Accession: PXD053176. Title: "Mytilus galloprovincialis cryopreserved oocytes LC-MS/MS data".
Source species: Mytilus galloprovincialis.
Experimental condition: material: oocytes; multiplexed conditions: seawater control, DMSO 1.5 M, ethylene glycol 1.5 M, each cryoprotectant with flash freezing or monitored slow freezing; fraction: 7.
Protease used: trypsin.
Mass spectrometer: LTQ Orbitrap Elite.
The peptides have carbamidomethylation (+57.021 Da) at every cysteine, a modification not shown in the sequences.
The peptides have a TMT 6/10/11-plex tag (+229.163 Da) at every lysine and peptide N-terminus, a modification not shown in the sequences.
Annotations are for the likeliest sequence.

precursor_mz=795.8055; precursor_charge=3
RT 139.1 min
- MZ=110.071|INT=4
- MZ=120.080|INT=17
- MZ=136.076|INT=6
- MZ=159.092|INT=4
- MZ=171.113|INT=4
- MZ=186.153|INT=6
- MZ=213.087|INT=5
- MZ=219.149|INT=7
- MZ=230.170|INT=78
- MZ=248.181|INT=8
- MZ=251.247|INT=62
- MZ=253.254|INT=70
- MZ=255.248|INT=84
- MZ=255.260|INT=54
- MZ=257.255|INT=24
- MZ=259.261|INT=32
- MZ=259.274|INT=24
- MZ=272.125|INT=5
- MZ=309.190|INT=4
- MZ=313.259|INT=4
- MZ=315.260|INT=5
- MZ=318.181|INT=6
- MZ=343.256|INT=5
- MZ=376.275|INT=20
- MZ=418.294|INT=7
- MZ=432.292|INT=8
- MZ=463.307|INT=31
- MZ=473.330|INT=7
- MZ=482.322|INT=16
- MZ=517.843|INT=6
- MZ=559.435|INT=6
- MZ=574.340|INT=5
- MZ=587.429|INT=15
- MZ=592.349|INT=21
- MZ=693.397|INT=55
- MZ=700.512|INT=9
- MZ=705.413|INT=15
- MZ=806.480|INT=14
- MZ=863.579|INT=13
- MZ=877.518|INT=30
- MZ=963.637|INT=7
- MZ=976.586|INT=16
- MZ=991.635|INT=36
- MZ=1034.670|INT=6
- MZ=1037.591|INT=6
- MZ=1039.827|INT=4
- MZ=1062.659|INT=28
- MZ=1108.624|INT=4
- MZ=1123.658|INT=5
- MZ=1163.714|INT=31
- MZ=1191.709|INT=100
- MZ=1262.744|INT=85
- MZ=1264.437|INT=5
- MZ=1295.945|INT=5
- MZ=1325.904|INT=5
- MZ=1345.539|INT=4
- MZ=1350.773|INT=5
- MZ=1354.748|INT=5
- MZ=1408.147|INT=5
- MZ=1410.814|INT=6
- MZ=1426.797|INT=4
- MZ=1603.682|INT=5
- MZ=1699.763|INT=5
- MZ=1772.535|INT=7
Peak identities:
376.275 y1 +K
463.307 y2 +S
592.349 y3 +E
693.397 y4 +T
806.480 y5 +I
877.518 y6 +A
976.586 y7 +V
1123.658 y8 +F
587.429 b1 +K
700.512 b2 +L
863.579 b3 +Y
432.292 b3²⁺
991.635 b4 +Q
1062.659 b5 +A
1191.709 b6 +E
1262.744 b7 +A
705.413 b8²⁺ +F
574.340 y3-H2O
559.435 a1
963.637 a4
1034.670 a5
1163.714 a6
171.113 int VA
272.125 int AEA
318.181 int AFV
120.080 imm(F)
136.076 imm(Y)
230.170 intact tag
Assignment: KLYQAEAFVAITESK
Confidence in the match: 99%
Modified residues: only the fixed ones | Formula: C102[13C]12H184N21[15N]3O30 | Monoisotopic mass: 2384.3924 Da | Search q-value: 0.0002 | Order taken from the database: none